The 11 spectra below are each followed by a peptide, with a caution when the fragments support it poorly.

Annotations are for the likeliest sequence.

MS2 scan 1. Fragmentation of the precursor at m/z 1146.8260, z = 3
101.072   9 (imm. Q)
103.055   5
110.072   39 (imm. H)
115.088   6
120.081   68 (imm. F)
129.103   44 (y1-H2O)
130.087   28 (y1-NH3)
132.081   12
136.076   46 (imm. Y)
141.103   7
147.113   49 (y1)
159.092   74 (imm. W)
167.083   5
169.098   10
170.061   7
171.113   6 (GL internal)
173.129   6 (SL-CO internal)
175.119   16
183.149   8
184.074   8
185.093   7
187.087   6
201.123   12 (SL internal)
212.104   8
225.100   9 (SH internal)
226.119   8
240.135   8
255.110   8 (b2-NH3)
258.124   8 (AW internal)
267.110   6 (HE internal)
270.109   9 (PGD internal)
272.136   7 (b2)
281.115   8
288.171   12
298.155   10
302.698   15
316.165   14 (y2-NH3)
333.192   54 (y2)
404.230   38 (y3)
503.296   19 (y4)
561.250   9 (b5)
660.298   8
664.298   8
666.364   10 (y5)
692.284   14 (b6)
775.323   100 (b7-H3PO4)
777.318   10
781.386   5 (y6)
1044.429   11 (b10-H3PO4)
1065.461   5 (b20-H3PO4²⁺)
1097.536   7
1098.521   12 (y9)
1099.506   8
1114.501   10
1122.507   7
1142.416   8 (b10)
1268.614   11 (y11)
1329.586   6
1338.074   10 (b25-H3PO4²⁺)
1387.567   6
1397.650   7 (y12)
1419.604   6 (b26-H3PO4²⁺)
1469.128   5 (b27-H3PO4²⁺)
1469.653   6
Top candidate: DRTGMMT(+79.97)PGDFASLQESHEGLSTEDYVAWK (almost certain)

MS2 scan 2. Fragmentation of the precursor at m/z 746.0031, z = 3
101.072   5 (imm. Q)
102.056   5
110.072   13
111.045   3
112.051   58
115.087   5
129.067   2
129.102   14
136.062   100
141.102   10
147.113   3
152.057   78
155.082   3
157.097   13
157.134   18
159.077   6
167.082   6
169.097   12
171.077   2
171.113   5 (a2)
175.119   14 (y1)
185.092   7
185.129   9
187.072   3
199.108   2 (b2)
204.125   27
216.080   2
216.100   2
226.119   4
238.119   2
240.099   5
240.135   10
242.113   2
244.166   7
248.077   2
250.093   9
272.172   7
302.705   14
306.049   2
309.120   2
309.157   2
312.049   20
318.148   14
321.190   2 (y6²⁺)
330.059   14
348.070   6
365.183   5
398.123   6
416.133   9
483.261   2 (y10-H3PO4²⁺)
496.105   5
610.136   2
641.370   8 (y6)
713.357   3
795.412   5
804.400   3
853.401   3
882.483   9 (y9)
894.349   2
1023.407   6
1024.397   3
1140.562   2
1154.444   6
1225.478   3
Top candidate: TPNNRPTS(+79.97)PQT(+79.97)PGSPGALQR (more likely than not); or TPNNRPT(+79.97)SPQT(+79.97)PGSPGALQR (less likely); or T(+79.97)PNNRPTSPQT(+79.97)PGSPGALQR (less likely)

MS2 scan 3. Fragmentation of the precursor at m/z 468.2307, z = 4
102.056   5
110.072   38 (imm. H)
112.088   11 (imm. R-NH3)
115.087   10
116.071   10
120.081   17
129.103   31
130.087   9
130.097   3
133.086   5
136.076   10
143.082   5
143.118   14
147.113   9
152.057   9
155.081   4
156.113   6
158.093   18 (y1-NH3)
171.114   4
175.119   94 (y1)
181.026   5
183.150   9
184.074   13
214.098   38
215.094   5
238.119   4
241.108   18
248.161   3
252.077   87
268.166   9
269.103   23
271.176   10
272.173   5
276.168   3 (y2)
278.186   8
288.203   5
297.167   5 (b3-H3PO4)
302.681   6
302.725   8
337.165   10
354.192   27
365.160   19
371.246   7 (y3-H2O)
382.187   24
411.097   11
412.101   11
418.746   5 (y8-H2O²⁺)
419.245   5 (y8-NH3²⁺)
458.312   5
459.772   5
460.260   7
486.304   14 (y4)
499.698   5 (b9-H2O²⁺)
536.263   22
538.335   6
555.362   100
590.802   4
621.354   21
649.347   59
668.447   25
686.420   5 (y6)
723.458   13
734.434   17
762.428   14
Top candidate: RAS(+79.97)PHGDSQPASIPITR (more likely than not); or RASPHGDS(+79.97)QPASIPITR (less likely)

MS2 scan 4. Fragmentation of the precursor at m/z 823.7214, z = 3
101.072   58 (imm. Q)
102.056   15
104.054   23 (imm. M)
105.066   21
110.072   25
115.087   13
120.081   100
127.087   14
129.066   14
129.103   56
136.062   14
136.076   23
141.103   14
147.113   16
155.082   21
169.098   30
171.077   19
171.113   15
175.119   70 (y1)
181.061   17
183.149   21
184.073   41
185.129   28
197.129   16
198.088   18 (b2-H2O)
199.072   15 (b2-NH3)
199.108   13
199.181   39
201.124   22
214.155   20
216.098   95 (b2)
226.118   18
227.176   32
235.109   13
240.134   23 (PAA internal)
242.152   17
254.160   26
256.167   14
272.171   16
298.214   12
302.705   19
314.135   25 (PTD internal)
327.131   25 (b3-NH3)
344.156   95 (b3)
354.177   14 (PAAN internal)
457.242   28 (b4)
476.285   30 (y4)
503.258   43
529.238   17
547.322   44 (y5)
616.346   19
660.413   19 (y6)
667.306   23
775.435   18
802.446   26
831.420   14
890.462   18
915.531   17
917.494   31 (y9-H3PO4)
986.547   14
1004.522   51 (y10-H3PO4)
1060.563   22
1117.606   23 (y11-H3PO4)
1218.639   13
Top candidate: SQQIPTDPAANMLSGS(+79.97)MLASTLR (more likely than not); or SQQIPTDPAANMLS(+79.97)GSMLASTLR (less likely)

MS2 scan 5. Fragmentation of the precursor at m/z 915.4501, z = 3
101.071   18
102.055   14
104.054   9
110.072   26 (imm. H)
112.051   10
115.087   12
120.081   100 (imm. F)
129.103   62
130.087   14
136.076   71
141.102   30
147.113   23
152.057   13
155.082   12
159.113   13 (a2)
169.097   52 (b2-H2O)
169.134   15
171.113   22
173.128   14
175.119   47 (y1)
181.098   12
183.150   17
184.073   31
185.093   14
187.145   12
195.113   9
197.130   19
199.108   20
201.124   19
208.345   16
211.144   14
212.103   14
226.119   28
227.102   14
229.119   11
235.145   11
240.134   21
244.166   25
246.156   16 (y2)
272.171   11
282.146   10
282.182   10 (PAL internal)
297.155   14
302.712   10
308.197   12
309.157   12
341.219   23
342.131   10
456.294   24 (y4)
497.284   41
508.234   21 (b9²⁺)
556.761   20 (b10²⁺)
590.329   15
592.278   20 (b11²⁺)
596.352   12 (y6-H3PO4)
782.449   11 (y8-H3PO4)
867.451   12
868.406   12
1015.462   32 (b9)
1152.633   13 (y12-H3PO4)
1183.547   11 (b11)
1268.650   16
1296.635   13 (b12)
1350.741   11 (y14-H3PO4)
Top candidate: SVHDRDSAFPALPTPTTASVAS(+79.97)PLAR (more likely than not); or SVHDRDSAFPALPTPTTAS(+79.97)VASPLAR (less likely)

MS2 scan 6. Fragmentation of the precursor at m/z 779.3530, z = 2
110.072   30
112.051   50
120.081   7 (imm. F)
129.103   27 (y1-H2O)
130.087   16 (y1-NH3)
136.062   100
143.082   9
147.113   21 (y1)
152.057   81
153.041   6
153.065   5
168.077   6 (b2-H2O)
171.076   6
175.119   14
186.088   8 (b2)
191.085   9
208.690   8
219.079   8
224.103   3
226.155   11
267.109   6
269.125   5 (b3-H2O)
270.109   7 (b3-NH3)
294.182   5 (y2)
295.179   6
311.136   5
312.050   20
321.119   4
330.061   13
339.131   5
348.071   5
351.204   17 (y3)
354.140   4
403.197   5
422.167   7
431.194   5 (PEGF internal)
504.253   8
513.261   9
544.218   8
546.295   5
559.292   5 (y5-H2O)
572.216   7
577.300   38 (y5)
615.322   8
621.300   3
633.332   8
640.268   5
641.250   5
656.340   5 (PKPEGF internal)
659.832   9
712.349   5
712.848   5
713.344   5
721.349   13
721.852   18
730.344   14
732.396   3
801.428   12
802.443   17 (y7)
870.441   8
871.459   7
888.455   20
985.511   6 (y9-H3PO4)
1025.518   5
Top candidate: QGTSTNS(+79.97)PKPEGFK (highly likely)

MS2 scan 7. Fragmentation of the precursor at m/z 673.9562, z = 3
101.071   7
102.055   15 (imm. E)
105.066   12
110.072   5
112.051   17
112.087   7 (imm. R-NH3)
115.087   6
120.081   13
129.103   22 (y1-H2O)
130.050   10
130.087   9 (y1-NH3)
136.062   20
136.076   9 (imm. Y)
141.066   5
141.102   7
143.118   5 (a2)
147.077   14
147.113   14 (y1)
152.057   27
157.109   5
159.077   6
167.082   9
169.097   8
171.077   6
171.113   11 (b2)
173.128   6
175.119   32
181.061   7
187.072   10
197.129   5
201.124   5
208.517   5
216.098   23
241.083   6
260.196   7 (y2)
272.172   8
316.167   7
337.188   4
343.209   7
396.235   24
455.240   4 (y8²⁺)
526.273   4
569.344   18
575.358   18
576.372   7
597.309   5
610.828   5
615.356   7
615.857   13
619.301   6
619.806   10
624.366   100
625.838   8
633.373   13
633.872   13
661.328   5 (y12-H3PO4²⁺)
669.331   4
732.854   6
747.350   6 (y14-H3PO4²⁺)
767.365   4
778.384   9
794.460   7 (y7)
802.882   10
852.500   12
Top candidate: IGEEGDIS(+79.97)DDDTGRYGIK (highly likely)

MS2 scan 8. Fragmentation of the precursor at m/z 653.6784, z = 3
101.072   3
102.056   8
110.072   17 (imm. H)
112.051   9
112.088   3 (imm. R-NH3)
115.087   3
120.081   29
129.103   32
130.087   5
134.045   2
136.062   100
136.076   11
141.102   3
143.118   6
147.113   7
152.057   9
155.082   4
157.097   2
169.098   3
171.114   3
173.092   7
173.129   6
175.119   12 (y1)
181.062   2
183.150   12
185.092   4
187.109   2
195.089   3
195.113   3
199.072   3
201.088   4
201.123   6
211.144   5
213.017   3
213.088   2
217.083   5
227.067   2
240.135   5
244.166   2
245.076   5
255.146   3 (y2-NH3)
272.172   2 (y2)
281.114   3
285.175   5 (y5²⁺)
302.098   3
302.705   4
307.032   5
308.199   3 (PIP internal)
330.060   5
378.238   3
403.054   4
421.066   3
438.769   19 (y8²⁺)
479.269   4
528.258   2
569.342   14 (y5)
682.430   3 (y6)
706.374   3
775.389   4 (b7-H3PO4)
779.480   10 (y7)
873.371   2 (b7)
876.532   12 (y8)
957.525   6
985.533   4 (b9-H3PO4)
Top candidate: S(+79.97)DSPLRHPIPPLPSLPR (about even); or SDS(+79.97)PLRHPIPPLPSLPR (less likely)

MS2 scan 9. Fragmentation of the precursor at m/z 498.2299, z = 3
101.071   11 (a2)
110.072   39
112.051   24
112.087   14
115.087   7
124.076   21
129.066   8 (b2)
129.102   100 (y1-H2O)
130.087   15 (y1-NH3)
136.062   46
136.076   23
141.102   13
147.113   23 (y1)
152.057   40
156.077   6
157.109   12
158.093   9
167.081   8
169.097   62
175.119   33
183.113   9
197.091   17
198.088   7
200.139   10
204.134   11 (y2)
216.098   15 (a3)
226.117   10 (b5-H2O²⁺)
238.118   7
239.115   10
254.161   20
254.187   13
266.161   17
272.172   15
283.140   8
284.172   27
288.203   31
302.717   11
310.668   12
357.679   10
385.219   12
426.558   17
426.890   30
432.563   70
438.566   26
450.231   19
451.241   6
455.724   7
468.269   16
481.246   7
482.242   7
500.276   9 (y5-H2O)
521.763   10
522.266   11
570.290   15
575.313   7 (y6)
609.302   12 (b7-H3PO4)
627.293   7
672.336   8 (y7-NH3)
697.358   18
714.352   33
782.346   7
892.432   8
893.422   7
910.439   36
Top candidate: AGDKPGT(+79.97)PNGSNLGK (highly likely)

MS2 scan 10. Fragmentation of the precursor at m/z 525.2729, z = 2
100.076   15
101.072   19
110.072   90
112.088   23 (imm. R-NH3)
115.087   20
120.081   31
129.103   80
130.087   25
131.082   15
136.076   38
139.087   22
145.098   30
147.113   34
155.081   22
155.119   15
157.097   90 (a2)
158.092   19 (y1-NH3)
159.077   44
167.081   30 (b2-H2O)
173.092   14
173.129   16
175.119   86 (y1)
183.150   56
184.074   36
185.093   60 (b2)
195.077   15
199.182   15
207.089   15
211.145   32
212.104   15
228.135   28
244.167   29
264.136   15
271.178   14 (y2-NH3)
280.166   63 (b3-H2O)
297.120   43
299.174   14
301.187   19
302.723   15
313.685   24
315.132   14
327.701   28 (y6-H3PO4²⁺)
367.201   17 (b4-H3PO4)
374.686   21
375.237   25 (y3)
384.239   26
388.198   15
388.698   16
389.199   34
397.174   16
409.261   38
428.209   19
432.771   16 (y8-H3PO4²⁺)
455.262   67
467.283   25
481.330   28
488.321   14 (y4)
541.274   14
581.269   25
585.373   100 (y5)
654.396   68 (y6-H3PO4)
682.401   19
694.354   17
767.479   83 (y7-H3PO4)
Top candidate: SPLS(+79.97)PLSLR (almost certain)

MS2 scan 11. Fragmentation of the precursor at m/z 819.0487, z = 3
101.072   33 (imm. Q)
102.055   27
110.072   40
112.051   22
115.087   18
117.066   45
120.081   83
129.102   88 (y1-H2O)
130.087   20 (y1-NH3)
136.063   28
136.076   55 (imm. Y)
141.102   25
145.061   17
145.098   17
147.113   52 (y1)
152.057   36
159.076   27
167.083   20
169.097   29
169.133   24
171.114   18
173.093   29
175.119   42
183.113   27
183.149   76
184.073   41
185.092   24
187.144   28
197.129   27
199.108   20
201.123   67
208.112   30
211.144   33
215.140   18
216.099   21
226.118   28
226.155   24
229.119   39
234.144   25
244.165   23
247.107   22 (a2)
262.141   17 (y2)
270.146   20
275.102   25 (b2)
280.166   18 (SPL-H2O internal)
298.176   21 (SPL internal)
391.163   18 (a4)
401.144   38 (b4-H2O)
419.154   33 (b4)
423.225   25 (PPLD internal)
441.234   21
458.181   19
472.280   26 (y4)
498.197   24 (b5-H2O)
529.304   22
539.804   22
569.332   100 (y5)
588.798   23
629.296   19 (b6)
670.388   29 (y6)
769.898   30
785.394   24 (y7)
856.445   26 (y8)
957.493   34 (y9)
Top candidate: (-17.03)-QYGSPLSSSSLS(+79.97)QLTADTPPLDK (less likely); or (-17.03)-QYGSPLSSSS(+79.97)LSQLTADTPPLDK (less likely); or (-17.03)-QYGSPLSSS(+79.97)SLSQLTADTPPLDK (less likely); or (-17.03)-QYGSPLSS(+79.97)SSLSQLTADTPPLDK (less likely)

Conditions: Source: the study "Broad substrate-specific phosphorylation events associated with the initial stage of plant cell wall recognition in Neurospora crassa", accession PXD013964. Species: Neurospora crassa. Digestion enzyme: trypsin. Spectra were acquired on Q Exactive.